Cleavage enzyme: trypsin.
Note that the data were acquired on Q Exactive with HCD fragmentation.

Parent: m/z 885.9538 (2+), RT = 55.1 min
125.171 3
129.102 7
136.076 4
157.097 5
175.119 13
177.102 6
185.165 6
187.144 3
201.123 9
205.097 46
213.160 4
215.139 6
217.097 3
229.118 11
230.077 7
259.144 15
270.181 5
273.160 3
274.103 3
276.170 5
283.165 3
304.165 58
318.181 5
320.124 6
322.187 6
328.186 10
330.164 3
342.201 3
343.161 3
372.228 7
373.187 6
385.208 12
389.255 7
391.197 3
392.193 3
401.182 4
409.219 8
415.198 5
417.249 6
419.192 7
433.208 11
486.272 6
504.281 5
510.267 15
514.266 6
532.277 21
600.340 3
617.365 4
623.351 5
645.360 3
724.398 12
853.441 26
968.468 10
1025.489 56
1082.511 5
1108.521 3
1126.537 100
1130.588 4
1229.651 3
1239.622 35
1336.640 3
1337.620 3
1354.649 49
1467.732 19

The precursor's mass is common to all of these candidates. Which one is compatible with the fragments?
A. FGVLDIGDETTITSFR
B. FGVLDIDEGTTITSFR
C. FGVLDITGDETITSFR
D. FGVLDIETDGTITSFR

The answer is C. b and y ions that find a matching peak: 15 for A, 15 for B, 18 for C and 15 for D.

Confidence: 99%
Matched peaks: {"1126.537": "y10", "304.165": "b3", "1025.489": "y9", "1354.649": "y12", "205.097": "b2", "1239.622": "y11", "853.441": "y7", "532.277": "b5", "1467.732": "y13", "510.267": "y4", "175.119": "y1", "724.398": "y6", "385.208": "internal GVLD", "229.118": "internal LD", "328.186": "internal VLD", "968.468": "y8", "201.123": "internal LD-CO", "409.219": "y3", "389.255": "a4", "129.102": "internal GV-CO", "514.266": "b5-H2O", "322.187": "y2", "177.102": "a2", "215.139": "internal IT", "185.165": "internal VL-CO", "417.249": "b4", "157.097": "internal GV", "504.281": "a5", "623.351": "y5", "270.181": "internal GVL", "276.170": "a3", "213.160": "internal VL", "617.365": "a6", "1337.620": "y12-NH3", "1336.640": "y12-H2O", "1108.521": "y10-H2O", "187.144": "internal IT-CO", "330.164": "internal DIT", "274.103": "internal TGD", "392.193": "y3-NH3", "342.201": "internal LDI", "645.360": "b6"}